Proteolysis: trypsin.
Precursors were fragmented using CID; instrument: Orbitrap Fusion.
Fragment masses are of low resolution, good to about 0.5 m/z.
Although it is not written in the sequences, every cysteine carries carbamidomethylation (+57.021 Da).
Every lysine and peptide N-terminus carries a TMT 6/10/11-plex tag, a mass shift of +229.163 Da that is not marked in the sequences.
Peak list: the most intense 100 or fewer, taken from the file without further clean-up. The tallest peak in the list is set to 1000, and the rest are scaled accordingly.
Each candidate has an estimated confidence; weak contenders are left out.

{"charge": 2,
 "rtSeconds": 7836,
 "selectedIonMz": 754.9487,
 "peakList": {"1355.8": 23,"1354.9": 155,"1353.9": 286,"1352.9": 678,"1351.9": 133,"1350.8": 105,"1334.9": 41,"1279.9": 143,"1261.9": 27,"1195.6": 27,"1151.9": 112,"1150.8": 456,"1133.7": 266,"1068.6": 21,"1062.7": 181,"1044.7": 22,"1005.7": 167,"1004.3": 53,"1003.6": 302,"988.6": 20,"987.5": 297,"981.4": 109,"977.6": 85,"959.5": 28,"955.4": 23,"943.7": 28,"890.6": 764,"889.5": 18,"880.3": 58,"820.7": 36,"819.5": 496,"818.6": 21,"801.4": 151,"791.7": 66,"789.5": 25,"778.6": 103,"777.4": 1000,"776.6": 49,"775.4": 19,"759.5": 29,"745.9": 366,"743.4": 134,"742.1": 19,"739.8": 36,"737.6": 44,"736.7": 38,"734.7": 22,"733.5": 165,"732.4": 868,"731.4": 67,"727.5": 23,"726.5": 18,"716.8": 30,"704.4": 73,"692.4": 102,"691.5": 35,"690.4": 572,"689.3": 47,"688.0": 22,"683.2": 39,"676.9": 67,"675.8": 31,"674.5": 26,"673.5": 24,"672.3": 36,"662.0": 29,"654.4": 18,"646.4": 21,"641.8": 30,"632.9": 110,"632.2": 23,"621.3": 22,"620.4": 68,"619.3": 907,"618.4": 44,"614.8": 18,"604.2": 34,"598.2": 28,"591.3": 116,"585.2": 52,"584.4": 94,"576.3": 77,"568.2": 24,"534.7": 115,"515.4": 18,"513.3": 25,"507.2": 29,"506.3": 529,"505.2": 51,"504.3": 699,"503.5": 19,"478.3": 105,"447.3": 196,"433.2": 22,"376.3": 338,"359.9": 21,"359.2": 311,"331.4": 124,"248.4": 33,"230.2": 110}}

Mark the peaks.
| m/z | ion |
|---|---|
| 331.4 | a1 |
| 359.2 | b1 |
| 376.3 | y1 |
| 447.3 | y2 |
| 478.3 | a2 |
| 504.3 | y3 |
| 505.2 | y3 iso1 |
| 506.3 | b2 |
| 507.2 | b2 iso1 |
| 591.3 | a3 |
| 619.3 | b3 |
| 620.4 | b3 iso1 |
| 690.4 | y4 |
| 691.5 | y4 iso1 |
| 704.4 | a4 |
| 732.4 | b4 |
| 733.5 | b4 iso1 |
| 745.9 | precursor-H2O 2+ |
| 759.5 | y5-H2O |
| 777.4 | y5 |
| 778.6 | y5 iso1 |
| 801.4 | b5-H2O |
| 819.5 | b5 |
| 890.6 | y6 |
| 987.5 | b6-H2O |
| 1003.6 | y7 |
| 1005.7 | b6 |
| 1062.7 | b7 |
| 1133.7 | b8 or y8-NH3 |
| 1150.8 | y8 |
| 1151.9 | y8 iso1 |

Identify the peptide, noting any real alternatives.
EFLLSWGAK
Certainty: very strong, 99%

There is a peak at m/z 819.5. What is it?
The annotation at m/z 819.5 is b5, which stands for the first 5 residues (EFLLS), charge 1+.

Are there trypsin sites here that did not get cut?
None present.

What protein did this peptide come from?
Mitochondrial import receptor subunit TOM34 (PAPYR_3291, A0ABQ8UN85), residues 41 to 49.